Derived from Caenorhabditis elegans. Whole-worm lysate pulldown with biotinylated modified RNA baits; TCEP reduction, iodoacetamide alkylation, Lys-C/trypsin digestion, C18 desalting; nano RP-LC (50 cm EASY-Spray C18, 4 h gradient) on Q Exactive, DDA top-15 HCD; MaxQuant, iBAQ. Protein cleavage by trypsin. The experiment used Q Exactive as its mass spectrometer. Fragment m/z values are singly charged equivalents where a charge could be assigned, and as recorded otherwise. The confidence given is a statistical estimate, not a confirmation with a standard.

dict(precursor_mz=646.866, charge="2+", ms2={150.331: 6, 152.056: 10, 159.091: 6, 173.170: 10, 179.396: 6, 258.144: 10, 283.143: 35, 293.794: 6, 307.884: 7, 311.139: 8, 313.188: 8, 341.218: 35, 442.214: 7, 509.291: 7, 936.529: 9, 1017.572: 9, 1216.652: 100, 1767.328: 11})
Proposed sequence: TGVVFFSTIPPK - fairly high
Monoisotopic mass: 1291.7176 Da | Protein match: Activator of basal transcription 1 (CELE_F57B10.8, O44734) | Residues: 81-92 | Residues the ladder does not order: T1-V3, F5-I9, P10-K12
Fragment matches:
* 341.218 = y3
* 936.529 = y8
* 258.144 = b3
* 1017.572 = y9-H2O
* 509.291 = y9-H2O++